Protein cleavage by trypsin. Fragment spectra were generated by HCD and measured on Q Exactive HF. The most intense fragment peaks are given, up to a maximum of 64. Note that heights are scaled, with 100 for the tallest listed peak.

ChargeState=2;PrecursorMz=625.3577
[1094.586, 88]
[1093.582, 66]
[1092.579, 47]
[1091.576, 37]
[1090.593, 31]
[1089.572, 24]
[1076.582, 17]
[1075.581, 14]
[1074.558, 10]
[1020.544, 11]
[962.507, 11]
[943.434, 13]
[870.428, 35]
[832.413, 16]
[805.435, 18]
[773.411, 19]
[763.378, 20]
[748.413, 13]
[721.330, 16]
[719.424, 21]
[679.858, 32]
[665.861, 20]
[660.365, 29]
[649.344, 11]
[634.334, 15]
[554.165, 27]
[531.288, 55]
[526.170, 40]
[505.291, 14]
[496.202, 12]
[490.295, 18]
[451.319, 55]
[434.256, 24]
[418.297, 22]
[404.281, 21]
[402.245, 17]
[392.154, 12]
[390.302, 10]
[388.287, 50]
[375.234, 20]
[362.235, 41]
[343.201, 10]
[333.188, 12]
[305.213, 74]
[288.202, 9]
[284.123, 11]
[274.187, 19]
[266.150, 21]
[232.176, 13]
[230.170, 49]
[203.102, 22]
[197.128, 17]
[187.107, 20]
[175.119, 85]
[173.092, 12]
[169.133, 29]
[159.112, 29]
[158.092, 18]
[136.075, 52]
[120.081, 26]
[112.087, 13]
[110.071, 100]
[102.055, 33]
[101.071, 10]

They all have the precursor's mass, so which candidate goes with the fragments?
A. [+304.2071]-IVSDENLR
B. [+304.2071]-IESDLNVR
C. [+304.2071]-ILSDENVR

The answer is [+304.2071]-IVSDENLR, option A.

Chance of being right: 0.99
What each peak is: 175.119 y1, 288.202 y2, 402.245 y3, 531.288 y4, 266.150 y4^2, 832.413 y7, 418.297 b1, 719.424 b4, 962.507 b6, 158.092 y1-NH3, 390.302 a1, 102.055 imm E, 112.087 imm R-NH3, 305.213 whole tag